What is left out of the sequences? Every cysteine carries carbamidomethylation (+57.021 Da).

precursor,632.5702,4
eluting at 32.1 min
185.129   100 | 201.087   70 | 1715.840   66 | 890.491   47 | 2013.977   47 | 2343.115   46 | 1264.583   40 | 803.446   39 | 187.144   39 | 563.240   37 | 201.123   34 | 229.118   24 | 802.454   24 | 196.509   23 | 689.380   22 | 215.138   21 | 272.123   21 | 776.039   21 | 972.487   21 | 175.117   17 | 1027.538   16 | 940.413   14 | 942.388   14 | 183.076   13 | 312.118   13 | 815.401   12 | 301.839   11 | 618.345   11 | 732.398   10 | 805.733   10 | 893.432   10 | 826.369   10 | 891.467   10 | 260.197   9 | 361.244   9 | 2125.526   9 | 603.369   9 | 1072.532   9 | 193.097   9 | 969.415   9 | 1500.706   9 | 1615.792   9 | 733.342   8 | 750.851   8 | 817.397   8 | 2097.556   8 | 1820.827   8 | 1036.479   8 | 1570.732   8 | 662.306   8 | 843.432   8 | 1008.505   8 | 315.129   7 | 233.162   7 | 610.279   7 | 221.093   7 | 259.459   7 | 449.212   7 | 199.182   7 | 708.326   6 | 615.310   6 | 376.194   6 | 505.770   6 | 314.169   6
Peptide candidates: {"LAEAEANLSKTNEEHSAEIETLK": "99%"}
Mods: none | Molecular formula: C106H175N29O42 | Monoisotopic mass: 2526.2449 Da | Matched intensity: 38% | Bond coverage: 11 of 22
Peaks accounted for: 185.129 (b2), 1715.840 (y15), 890.491 (y8), 2013.977 (y18), 2343.115 (y21), 803.446 (y7), 272.123 (int. AEA), 1027.538 (b10), 260.197 (y2), 361.244 (y3), 603.369 (y5), 1500.706 (b14), 750.851 (b14++), 315.129 (int. EAN), 314.169 (b3)

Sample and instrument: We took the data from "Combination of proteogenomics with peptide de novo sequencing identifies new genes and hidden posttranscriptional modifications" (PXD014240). In terms of species, the sample is from Sordaria macrospora. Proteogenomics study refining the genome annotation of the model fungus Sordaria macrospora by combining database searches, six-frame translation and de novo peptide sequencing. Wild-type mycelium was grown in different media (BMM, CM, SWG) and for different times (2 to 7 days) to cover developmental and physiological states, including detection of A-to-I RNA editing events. Experimental condition: strain: R19027 (wild type); genotype: wild type; genome: PRJNA391581; material: mycelium; time: 7 days; medium: BMM liquid medium; method: trypsin digestion, pH 8. The sample was digested using trypsin.